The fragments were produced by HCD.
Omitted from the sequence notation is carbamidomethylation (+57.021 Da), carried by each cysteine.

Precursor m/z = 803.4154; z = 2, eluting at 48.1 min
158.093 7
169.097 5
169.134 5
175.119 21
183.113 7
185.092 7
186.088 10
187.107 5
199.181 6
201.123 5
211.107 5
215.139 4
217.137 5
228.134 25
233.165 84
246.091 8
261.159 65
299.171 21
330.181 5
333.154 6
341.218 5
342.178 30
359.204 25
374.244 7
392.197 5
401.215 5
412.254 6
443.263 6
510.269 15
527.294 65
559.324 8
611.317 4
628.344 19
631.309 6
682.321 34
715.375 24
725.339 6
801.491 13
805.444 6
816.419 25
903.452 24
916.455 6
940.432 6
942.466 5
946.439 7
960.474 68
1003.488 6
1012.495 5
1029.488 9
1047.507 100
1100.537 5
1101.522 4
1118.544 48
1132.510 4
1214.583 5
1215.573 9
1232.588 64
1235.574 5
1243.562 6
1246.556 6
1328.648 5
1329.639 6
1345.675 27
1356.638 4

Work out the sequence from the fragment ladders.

The neutral mass is 1604.816 Da for the 2+ precursor at m/z 803.4154.

Series: y; read from: C-terminus; start: water plus a proton (19.018):
y1 175.119: +156.101 = R
y3 359.204: +184.085 = maybe P + S; order not shown
y5 527.294: +168.090 = maybe A + P; order not shown
y6 628.344: +101.050 = T
y7 715.375: +87.031 = S
y8 816.419: +101.044 = T
y9 903.452: +87.033 = S
y10 960.474: +57.022 = G
y11 1047.507: +87.033 = S
y12 1118.544: +71.037 = A
y13 1232.588: +114.044 = N
y14 1345.675: +113.087 = L/I
From the final y ion to the full peptide (MH+): 260.15 = maybe F + L/I; order not shown

b ions in order from the N-terminus, measured from a proton (1.007):
b2 261.159: +260.152 = maybe F + L/I; order not shown
b3 374.244: +113.085 = L/I
b5 559.324: +185.080 = maybe A + N, or G + Q; order not shown

Combined: <260.152>LNASGSTST<168.090><184.085>R. These steps give only the mass of each gap. Each L may be isoleucine.

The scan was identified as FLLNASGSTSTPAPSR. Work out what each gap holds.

FL accounts for the 260.152 gap (calc. 260.152).
PA accounts for the 168.090 gap (calc. 168.090).
PS accounts for the 184.085 gap (calc. 184.085).
The peptide's calculated mass is 1604.816 Da.

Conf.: 0.99
Peak assignments: 158.093 [y1-NH3+], 169.097 [int PA], 175.119 [y1+], 185.092 [int PS], 186.088 [int NA], 228.134 [int LN], 233.165 [a2+], 261.159 [b2+], 299.171 [int LNA], 341.218 [int LLN], 342.178 [y3-NH3+], 359.204 [y3+], 374.244 [b3+], 412.254 [int LLNA], 510.269 [y5-NH3+], 527.294 [y5+], 559.324 [b5+], 611.317 [y6-NH3+], 628.344 [y6+], 715.375 [y7+], 816.419 [y8+], 903.452 [y9+], 942.466 [y10-H2O+], 960.474 [y10+], 1029.488 [y11-H2O+], 1047.507 [y11+], 1100.537 [y12-H2O+], 1101.522 [y12-NH3+], 1118.544 [y12+], 1214.583 [y13-H2O+], 1232.588 [y13+], 1328.648 [y14-NH3+], 1345.675 [y14+]